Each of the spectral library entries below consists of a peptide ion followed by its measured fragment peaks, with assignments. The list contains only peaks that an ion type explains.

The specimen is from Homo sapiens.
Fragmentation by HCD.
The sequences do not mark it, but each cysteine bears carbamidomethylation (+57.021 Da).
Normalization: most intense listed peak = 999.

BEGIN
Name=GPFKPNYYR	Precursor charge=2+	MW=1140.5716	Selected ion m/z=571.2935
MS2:
'120.08' '64' [Imm-F]
'127.08' '161' [a2]
'155.08' '247' [b2]
'175.12' '48' [y1]
'217.13' '14' [internal-PF-28]
'245.13' '26' [internal-PF]
'274.15' '58' [a3]
'276.17' '59' [internal-FK]
'284.14' '27' [b3-18]
'302.15' '124' [b3]
'356.67' '12' [y5^2]
'373.22' '25' [internal-PFK]
'375.16' '23' [internal-PNY]
'412.20' '13' [y6-17^2]
'420.72' '80' [y6^2]
'430.24' '25' [b4]
'542.78' '33' [y8^2]
'562.78' '18' [precursor-17^2]
'615.29' '22' [y4]
'695.32' '25' [y5-17]
'712.34' '999' [y5]
'840.43' '124' [y6]
'987.50' '129' [y7]
END
How sure: 99%